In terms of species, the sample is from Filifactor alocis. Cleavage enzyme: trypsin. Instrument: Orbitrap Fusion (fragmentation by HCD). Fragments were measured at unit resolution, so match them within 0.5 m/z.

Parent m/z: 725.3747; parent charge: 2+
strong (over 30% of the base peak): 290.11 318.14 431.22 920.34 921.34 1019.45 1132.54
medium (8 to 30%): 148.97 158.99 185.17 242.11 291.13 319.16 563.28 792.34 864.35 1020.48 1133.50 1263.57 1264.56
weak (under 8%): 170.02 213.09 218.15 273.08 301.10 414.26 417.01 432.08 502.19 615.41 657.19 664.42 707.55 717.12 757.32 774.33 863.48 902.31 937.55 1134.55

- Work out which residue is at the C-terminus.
  That is lysine (K).

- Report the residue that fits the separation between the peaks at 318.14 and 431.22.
  With a residue mass of 113.08, leucine or isoleucine (L/I) matches the gap of 113.08.

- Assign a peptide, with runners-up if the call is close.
  WMLVGAQTSETVK (0.99)

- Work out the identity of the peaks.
  m/z 290.11: a2
m/z 301.10: b2-NH3
m/z 318.14: b2
m/z 431.22: b3
m/z 502.19: a4
m/z 563.28: y5
m/z 664.42: y6
m/z 774.33: y7-H2O
m/z 792.34: y7
m/z 863.48: y8
m/z 902.31: y9-H2O
m/z 920.34: y9
m/z 921.34: y9 13C
m/z 1019.45: y10
m/z 1020.48: y10 13C
m/z 1132.54: y11
m/z 1133.50: y11 13C
m/z 1263.57: y12
m/z 1264.56: y12 13C

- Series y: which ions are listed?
  y5, y6, y7, y8, y9, y10, y11 and y12.

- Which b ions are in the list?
  b2 and b3.